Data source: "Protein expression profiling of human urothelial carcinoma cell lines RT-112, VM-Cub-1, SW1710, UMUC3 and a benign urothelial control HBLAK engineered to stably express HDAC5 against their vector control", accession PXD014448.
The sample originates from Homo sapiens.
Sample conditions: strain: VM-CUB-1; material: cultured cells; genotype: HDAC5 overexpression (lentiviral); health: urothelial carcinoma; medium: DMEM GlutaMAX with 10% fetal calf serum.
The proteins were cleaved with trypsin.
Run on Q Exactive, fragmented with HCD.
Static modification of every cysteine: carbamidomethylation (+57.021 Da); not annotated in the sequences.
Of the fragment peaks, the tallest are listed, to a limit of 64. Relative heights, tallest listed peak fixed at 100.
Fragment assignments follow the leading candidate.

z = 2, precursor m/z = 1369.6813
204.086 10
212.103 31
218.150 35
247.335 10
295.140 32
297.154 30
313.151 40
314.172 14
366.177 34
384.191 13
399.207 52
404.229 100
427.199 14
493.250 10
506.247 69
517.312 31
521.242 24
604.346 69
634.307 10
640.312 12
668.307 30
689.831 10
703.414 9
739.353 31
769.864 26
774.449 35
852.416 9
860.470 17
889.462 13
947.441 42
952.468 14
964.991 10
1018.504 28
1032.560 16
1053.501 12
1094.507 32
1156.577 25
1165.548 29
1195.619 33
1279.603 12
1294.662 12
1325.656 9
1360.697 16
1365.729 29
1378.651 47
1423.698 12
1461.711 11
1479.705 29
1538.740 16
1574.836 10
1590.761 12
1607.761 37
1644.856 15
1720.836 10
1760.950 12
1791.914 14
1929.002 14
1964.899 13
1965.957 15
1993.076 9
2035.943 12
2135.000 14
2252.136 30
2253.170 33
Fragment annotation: y3 404.23; y4 517.31; y6 774.45; y7 889.46; y8 1018.50; y11 1378.65; y11 2+ 689.83; b12 1360.70; b14 1607.76; b15 1720.84; b17 1964.90; b14-NH3 1590.76
Peptide: VFTPEEAVNFILSCLEDEKIQTR
Confidence in the match: 90%
Mods: only the fixed ones; Chemical formula: C121H192N30O40S; Calculated mass: 2737.3633 Da; Explained intensity: 23%; Bonds covered: 7 of 22; Source protein: Integrin-linked kinase-associated serine/threonine phosphatase 2C (ILKAP, Q9H0C8); Residues: 331-353; Order not fixed by the main ion series: V1-L12, S13-C14, E18-K19, Q21-R23